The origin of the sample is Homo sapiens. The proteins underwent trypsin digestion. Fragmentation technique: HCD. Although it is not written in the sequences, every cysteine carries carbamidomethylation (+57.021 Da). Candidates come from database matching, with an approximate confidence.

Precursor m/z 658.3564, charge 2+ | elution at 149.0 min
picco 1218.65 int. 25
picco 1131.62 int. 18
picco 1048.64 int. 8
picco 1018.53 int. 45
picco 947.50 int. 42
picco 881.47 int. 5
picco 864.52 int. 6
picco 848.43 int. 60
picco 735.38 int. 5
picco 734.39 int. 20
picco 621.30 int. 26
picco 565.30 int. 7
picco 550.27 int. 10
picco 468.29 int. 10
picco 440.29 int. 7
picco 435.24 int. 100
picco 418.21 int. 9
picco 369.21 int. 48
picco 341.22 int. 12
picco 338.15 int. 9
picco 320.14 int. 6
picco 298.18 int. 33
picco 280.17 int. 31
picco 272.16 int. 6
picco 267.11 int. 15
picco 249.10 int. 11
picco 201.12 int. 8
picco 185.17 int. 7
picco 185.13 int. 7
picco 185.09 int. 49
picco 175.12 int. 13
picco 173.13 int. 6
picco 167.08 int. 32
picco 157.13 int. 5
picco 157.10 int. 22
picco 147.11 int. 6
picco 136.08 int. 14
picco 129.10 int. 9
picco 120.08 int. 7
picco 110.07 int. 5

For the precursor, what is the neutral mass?
Neutral mass = 2 × (m/z − 1.00728) = 1314.698 Da.

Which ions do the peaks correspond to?
| m/z | ion |
|---|---|
| 175.12 | y1 |
| 435.24 | y3 |
| 550.27 | y4 |
| 621.30 | y5 |
| 734.39 | y6 |
| 848.43 | y7 |
| 947.50 | y8 |
| 1018.53 | y9 |
| 1131.62 | y10 |
| 1218.65 | y11 |
| 185.09 | b2 |
| 298.18 | b3 |
| 369.21 | b4 |
| 468.29 | b5 |
| 881.47 | b9 |
| 418.21 | y3-NH3 |
| 167.08 | b2-H2O |
| 280.17 | b3-H2O |
| 565.30 | b6-NH3 |
| 157.10 | a2 |
| 341.22 | a4 |
| 440.29 | a5 |
| 157.13 | internal LA-CO |
| 173.13 | internal SL-CO |
| 185.13 | internal LA |
| 201.12 | internal SL |
| 272.16 | internal SLA |
| 136.08 | imm. Y |

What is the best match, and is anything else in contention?
PSLAVNLADPYR (near certain, 99%)

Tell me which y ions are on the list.
y1, y3, y4, y5, y6, y7, y8, y9, y10 and y11.

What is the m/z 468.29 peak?
m/z 468.29 is assigned as b5, that is, the first 5 residues (PSLAV), charge 1+.

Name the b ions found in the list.
b2, b3, b4, b5 and b9.

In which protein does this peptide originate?
Transcription factor JunB (JUNB, P17275), residues 37 to 48.